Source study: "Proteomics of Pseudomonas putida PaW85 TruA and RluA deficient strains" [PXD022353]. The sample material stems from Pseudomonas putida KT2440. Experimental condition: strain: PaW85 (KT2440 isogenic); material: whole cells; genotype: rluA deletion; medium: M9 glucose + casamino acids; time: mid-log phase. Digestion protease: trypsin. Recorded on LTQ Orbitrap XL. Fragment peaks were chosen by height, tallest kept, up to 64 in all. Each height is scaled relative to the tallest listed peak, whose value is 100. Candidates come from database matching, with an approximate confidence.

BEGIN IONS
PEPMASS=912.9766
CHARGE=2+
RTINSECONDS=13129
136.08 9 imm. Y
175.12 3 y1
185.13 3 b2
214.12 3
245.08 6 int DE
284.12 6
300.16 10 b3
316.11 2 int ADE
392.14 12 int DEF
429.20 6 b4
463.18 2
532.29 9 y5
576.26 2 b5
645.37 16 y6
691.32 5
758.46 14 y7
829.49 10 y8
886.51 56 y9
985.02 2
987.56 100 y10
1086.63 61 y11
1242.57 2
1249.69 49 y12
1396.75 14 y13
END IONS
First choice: LADEFYVTGAIINAATR
Confidence: firm, 99%
Monoisotopic mass: 1823.9418 Da | Share of listed intensity explained: 95% | Source protein: Tetratricopeptide repeat protein (PP_1787, Q88LY9) | Protein positions: 86-102 | Precursor neutral mass: 1823.939 Da | Residues whose order the peaks leave open: L1-A2, N13-T16